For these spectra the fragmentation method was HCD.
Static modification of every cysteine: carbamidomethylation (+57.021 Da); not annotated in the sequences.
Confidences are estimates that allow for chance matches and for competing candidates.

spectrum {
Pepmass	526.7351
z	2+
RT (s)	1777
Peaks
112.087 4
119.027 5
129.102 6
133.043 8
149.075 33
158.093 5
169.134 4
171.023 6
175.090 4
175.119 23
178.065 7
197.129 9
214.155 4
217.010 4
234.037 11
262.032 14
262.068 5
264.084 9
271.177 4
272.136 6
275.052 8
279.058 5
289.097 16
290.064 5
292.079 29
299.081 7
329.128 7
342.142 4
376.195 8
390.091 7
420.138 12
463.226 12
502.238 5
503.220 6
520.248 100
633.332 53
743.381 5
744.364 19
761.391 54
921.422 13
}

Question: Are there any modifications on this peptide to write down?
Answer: No, there is none to report.

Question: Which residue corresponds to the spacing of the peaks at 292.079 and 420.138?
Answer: The distance between the peaks is 128.059, which fits the residue mass of glutamine (Q), 128.059.

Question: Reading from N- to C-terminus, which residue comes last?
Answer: R (arginine).

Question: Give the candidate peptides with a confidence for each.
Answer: MCQIGSSNR
Assignment confidence: 0.99

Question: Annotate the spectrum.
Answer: {"imm. R-NH3": 112.087, "imm. C(cam)": 133.043, "y_1-NH3": 158.093, "y_1": 175.119, "a_2": 264.084, "y_2-NH3": 272.136, "CQ internal": 289.097, "b_2": 292.079, "y_3": 376.195, "b_3": 420.138, "y_4": 463.226, "y_5-H2O": 502.238, "y_5-NH3": 503.220, "y_5": 520.248, "y_6": 633.332, "y_7-H2O": 743.381, "y_7-NH3": 744.364, "y_7": 761.391, "y_8": 921.422}

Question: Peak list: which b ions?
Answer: b2 and b3.

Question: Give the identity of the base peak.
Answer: You are looking at y_5 at m/z 520.248, which corresponds to the last 5 residues (GSSNR), charge 1+.

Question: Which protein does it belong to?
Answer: Fibrillin-1 (FBN1, P35555), residues 2347 to 2355.